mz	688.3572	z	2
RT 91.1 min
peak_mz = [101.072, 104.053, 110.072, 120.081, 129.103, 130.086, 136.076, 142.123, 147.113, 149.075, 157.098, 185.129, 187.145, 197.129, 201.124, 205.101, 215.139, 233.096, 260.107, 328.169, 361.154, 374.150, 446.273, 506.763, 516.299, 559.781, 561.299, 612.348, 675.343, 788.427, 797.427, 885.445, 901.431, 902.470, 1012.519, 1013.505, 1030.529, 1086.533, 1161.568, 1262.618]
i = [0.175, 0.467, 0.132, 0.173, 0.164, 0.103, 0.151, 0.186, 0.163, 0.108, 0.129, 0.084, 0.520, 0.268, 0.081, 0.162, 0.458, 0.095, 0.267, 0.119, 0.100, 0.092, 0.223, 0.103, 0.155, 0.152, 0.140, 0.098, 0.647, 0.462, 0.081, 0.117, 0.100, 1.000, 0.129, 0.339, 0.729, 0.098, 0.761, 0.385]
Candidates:
* ITMQNLNDRLAS (prob. 50%)
* LTMQNLNDRLAS (prob. 50%)
Mass alone cannot separate the I and L versions.
Labelled peaks (top candidate): {"101.072": "imm. Q", "104.053": "imm. M", "185.129": "int LA", "187.145": "a2", "197.129": "b2-18", "205.101": "int TM-28", "215.139": "b2", "233.096": "int TM", "260.107": "int MQ", "328.169": "b3-18", "361.154": "int TMQ", "374.150": "int MQN", "446.273": "y4", "506.763": "y9-18^2+", "561.299": "y5", "675.343": "y6", "788.427": "y7", "885.445": "y8-17", "902.470": "y8", "1012.519": "y9-18", "1013.505": "y9-17", "1030.529": "y9", "1086.533": "b9", "1161.568": "y10", "1262.618": "y11"}

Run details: Derived from Homo sapiens. The sample: material: stimulated saliva; extract: LysC and trypsin digest; method: nano-LC C18 reversed phase, Q Exactive HF, top12 DDA HCD. The data were collected using HCD fragmentation.